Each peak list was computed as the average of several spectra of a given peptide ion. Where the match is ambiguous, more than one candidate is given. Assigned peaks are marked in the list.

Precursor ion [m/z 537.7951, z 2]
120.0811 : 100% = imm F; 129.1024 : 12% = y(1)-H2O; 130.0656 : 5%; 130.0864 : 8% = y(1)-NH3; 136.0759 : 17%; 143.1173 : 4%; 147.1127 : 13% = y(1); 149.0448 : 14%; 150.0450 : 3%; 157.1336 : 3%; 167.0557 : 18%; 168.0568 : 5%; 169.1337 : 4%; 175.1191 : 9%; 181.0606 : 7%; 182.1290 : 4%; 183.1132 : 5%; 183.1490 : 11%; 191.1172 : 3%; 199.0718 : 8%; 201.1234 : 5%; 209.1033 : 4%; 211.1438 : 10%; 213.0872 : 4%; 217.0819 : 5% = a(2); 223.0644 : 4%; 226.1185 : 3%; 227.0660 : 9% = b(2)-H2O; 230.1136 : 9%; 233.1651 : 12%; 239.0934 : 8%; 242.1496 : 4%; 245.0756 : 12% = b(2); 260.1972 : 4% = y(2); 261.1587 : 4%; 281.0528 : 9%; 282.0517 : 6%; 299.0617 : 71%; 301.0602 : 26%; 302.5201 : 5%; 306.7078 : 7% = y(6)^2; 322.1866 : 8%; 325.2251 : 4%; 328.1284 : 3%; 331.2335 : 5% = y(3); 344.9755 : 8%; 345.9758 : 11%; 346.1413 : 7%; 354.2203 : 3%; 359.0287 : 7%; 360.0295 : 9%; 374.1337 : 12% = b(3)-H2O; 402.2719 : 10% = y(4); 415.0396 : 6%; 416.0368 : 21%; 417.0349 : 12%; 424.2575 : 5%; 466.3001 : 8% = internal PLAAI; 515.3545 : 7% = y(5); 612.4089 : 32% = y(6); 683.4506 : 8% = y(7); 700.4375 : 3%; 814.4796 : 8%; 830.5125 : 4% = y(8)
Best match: EDFAPLAAIK - confident, 99%
Modified residues: none | Share of listed intensity explained: 38% | Protein: HTH-type transcriptional regulator RutR (rutR, P0ACU2) | Organism: Escherichia coli | Order not shown by the fragments: E1-D2

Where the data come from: organism=Escherichia coli. MS2 fragmentation method: HCD.